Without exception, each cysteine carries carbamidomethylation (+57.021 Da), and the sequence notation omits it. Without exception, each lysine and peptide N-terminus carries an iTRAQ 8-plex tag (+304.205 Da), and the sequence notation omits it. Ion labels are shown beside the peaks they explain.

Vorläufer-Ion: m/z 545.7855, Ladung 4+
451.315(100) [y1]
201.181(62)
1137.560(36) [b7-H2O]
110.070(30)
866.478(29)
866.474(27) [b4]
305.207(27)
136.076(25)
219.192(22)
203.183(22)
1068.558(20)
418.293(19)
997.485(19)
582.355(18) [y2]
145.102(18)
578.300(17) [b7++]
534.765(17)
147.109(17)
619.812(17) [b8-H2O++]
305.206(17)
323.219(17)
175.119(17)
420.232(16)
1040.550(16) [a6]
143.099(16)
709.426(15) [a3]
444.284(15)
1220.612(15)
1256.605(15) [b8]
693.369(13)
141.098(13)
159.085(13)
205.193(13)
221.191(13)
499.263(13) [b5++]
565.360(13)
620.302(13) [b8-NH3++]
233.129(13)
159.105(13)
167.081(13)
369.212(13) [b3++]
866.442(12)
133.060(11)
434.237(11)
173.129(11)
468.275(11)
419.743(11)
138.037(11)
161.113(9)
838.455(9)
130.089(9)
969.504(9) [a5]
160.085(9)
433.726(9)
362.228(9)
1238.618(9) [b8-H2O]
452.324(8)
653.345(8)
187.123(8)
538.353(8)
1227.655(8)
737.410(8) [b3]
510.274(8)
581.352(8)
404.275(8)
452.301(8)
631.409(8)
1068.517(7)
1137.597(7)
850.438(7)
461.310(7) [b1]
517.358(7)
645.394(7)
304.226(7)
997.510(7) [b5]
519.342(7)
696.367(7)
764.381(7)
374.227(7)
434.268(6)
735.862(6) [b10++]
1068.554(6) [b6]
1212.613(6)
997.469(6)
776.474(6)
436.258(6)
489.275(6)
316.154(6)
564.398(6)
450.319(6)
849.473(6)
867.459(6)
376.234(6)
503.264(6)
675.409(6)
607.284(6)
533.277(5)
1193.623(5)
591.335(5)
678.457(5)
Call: RFEEMASTVDQMK
ID confidence: high
Modified residues: only the fixed ones
Molecular formula: C79[13C]14H154N24[15N]2O29S2
Theoretical neutral mass: 2179.1227 Da
Precursor error: -4.5 ppm
Cleavages seen: 10 of 12

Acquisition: Origin (species): Arachis hypogaea. The sample: run type: fraction series; material: shell; extract: high-pH reversed-phase peptide fraction; itraq channels: mixed treatment conditions. Proteins were cut into peptides with trypsin. Recorded on TripleTOF 5600.